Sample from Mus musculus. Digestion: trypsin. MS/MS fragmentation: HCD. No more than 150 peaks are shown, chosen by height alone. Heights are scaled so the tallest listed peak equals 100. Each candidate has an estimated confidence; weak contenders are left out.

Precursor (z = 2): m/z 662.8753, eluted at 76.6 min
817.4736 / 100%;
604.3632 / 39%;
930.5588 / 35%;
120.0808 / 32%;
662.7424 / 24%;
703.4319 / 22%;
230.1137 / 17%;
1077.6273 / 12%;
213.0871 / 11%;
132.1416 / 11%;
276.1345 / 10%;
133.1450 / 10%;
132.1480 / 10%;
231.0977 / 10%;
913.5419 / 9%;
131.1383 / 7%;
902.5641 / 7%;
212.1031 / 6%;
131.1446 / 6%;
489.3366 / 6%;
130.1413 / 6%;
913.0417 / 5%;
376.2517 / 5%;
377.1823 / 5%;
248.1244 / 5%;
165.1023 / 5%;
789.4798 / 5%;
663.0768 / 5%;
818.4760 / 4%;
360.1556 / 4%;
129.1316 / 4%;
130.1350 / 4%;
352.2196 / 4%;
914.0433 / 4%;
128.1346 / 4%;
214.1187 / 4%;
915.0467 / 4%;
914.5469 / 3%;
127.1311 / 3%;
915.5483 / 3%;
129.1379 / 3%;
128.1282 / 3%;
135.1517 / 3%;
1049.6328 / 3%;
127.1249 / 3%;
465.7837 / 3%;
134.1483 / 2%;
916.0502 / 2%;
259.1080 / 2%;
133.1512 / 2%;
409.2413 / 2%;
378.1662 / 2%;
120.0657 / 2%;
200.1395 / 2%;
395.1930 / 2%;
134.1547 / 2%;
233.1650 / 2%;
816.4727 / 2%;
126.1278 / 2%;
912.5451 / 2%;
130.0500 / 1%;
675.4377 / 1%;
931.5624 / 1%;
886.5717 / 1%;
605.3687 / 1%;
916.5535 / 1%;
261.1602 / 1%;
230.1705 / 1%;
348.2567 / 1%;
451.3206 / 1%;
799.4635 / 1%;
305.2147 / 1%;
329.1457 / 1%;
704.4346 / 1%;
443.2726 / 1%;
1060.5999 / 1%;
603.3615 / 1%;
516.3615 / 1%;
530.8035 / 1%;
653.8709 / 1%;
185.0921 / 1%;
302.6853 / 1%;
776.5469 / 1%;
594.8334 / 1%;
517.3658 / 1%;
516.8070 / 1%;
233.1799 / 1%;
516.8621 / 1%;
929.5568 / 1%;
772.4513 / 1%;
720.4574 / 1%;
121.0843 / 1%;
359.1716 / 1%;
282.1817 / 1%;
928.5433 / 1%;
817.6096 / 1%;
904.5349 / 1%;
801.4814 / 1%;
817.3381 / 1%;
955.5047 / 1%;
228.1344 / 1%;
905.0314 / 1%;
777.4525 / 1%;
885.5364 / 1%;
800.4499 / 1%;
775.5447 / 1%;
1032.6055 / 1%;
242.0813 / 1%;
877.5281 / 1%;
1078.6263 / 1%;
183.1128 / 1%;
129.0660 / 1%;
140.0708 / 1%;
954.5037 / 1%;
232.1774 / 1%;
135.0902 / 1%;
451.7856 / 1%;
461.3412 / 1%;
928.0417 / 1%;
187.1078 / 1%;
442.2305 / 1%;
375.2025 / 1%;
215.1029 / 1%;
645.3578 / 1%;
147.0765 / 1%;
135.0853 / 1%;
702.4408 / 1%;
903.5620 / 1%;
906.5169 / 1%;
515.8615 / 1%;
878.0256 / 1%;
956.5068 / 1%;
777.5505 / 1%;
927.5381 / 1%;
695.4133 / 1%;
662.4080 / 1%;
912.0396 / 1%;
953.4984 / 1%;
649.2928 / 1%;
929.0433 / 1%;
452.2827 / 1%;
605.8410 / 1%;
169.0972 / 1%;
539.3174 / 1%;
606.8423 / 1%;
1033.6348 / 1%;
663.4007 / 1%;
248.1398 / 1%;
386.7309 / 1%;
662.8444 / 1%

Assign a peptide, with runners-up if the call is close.
(tmtpro)-ALDVNIFQT, probability 99%

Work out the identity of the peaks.
m/z 120.0657: y1
m/z 120.0808: imm F
m/z 121.0843: imm F M+1
m/z 126.1278: tag reporter
m/z 127.1249: tag reporter
m/z 127.1311: tag reporter
m/z 128.1282: tag reporter
m/z 128.1346: tag reporter
m/z 129.1316: tag reporter
m/z 129.1379: tag reporter
m/z 130.1350: tag reporter
m/z 130.1413: tag reporter
m/z 131.1383: tag reporter
m/z 131.1446: tag reporter
m/z 132.1416: tag reporter
m/z 132.1480: tag reporter
m/z 133.1450: tag reporter
m/z 133.1512: tag reporter
m/z 134.1483: tag reporter
m/z 134.1547: tag reporter
m/z 135.1517: tag reporter
m/z 187.1078: internal-DV-28
m/z 200.1395: internal-NI-28
m/z 214.1187: internal-VN
m/z 215.1029: internal-DV
m/z 228.1344: internal-NI
m/z 230.1137: y2-18
m/z 231.0977: y2-17
m/z 233.1650: internal-IF-28
m/z 248.1244: y2
m/z 248.1398: internal-FQ-28
m/z 261.1602: internal-IF
m/z 276.1345: internal-FQ
m/z 305.2147: intact tag
m/z 329.1457: internal-DVN
m/z 348.2567: a1
m/z 375.2025: internal-NIF
m/z 376.2517: b1
m/z 377.1823: y3-18
m/z 378.1662: y3-17
m/z 395.1930: y3
m/z 442.2305: internal-LDVN
m/z 461.3412: a2
m/z 489.3366: b2
m/z 604.3632: b3
m/z 605.3687: b3 M+1
m/z 653.8709: prec-18^2
m/z 675.4377: a4
m/z 703.4319: b4
m/z 704.4346: b4 M+1
m/z 789.4798: a5
m/z 799.4635: b5-18
m/z 800.4499: b5-17
m/z 817.4736: b5
m/z 818.4760: b5 M+1
m/z 902.5641: a6
m/z 903.5620: a6 M+1
m/z 912.5451: b6-18
m/z 930.5588: b6
m/z 931.5624: b6 M+1
m/z 1049.6328: a7
m/z 1060.5999: b7-17
m/z 1077.6273: b7
m/z 1078.6263: b7 M+1

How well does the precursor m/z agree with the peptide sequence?
From the calculated m/z, 662.8752, an error of +0.1 ppm follows.

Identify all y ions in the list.
y1, y2 and y3.